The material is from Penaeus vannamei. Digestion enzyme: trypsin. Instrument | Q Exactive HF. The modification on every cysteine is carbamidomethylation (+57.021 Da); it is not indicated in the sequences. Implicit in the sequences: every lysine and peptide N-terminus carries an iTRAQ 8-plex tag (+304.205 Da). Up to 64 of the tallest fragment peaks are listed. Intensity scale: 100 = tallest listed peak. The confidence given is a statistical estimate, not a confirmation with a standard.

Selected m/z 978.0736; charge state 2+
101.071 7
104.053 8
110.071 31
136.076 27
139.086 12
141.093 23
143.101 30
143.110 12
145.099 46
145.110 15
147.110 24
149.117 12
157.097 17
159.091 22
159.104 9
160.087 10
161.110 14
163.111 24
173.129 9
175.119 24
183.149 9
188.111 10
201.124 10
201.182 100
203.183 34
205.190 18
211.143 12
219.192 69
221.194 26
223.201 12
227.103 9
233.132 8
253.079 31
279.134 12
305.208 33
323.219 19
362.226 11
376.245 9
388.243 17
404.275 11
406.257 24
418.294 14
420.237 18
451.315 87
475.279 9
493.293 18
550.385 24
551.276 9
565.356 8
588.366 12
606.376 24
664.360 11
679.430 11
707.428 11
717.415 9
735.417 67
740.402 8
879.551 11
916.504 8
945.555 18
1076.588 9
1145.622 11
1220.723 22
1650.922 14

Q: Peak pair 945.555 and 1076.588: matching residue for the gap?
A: It works out to 131.033, which fits methionine (M) (residue mass 131.040).

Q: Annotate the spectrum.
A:
y1	451.315
y2	550.385
y3	679.430
y5	879.551
y8	1220.723
b1	406.257
b2	493.293
b3	606.376
b4	735.417
b6	945.555
b7	1076.588
b2-H2O	475.279
b3-H2O	588.366
b4-H2O	717.415
b8-H2O	1145.622
a4	707.428
immonium M	104.053

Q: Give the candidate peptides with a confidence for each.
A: TSLEPLMSIEVK
Certainty: 99%

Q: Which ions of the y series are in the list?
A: y1, y2, y3, y5 and y8.

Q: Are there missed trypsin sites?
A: Missed sites: 0.